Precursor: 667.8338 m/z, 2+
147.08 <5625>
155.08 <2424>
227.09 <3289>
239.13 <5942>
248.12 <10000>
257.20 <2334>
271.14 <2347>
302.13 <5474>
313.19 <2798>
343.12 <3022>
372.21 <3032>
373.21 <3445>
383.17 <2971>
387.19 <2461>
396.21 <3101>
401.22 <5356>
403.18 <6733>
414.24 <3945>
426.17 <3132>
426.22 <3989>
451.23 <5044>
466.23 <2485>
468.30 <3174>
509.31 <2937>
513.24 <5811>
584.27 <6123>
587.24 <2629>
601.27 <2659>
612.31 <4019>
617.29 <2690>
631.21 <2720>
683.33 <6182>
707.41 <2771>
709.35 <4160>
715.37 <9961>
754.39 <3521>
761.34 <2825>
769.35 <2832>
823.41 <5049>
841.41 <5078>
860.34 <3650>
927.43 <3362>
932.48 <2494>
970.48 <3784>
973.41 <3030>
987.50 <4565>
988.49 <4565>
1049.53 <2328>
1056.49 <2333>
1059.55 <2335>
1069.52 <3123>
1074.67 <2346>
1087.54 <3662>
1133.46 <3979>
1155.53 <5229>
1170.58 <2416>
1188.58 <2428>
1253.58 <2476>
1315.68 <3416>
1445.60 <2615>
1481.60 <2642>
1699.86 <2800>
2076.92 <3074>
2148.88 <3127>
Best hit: APGAESAVASFVTQ
How sure: 90%
PTMs: none | Matched intensity: 25% | Cleavages seen: 6 of 13 | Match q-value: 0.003 | Protein match: Nicastrin (NCSTN, Q92542) | Position in protein: 292-305 | Observed mass: 1333.653 Da | Residues the ladder does not order: A1-A7, A9-S10
Fragment matches:
147.08 y1
248.12 y2
584.27 b7
683.33 b8
841.41 b10
988.49 b11
1087.54 b12
1188.58 b13
823.41 b10-H2O
970.48 b11-H2O
1069.52 b12-H2O
1170.58 b13-H2O
387.19 ESAV internal

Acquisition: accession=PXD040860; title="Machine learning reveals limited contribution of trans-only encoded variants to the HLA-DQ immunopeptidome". Sample from Homo sapiens. Sample details: run type: fraction series; strain: IHW09031; material: HLA-homozygous B lymphoblastoid cells; medium: RPMI with 15% fetal bovine serum and sodium pyruvate; extract: HLA-DQ-bound peptides (SPVL3 antibody affinity eluate); fraction: RP-HPLC fraction 22. Prep note: protease digestion skipped. Instrument | TripleTOF 5600.